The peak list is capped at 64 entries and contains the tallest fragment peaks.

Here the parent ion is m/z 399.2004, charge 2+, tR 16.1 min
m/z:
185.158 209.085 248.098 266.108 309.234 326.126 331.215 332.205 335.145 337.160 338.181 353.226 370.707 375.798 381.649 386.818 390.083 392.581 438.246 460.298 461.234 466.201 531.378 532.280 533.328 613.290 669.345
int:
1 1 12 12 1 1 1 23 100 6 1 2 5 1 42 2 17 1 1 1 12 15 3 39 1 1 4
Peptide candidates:
* GAHAEFR[+10.0083]: confident, 99%
Theoretical neutral mass: 796.3856 Da; Bonds covered: 6 of 6; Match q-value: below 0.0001; Protein's organism: Staphylococcus aureus; Stretches of unproven order: none
Peak annotations: 332.205 is y2; 461.234 is y3; 532.280 is y4; 669.345 is y5; 370.707 is y6(2+); 337.160 is b4; 466.201 is b5; 613.290 is b6

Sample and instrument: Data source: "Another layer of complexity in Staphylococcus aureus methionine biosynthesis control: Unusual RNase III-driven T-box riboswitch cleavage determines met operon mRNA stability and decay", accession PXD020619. Sampled organism(s): Staphylococcus aureus subsp. aureus str. Newman. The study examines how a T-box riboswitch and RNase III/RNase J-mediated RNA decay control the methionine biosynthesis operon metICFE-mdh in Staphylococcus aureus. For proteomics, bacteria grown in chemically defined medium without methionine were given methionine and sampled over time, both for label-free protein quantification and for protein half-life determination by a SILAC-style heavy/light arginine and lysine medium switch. The enzyme used for digestion was trypsin. Precursor fragmentation: CID.